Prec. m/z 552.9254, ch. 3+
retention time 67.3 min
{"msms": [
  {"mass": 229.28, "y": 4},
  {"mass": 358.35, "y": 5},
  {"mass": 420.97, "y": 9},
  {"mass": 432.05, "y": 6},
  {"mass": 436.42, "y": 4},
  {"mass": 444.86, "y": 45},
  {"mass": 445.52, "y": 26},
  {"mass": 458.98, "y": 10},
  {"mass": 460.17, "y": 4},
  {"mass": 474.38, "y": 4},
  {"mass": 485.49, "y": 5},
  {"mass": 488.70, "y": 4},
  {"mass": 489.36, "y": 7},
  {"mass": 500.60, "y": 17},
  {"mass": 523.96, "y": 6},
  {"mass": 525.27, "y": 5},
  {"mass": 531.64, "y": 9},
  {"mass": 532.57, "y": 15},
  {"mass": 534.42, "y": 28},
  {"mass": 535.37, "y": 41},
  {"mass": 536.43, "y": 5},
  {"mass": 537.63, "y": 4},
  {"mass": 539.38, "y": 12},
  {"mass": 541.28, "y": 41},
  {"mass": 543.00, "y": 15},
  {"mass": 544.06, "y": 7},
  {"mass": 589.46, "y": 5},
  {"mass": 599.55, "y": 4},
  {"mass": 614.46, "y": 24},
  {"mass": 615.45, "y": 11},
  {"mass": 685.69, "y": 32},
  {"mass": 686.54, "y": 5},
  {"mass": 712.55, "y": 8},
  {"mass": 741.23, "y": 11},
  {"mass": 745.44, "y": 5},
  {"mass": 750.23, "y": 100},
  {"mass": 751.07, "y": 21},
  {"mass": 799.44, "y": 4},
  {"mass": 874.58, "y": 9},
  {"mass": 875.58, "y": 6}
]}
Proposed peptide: GTED(cam)EVEKYSESVK (moderate, 70%); alternatively GTE(cam)DEVEKYSESVK (very weak, 10%); alternatively GTEDE(cam)VEKYSESVK (very weak, 5%)
These differ only in where the modification sits.
Protein: Tropomyosin beta chain (TPM2, P07951) | Location: 52-65
Peak annotations (top candidate): 712.55 = y6 | 420.97 = y7^2+ | 485.49 = y8^2+ | 599.55 = y10^2+ | 685.69 = y11^2+ | 750.23 = y12^2+ | 500.60 = y12^3+

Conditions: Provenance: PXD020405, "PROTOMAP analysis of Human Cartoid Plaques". Species sampled: Homo sapiens. Peptides were generated by digestion with trypsin. Fragmentation method: CID. Fragments were measured at unit resolution, so match them within 0.5 m/z.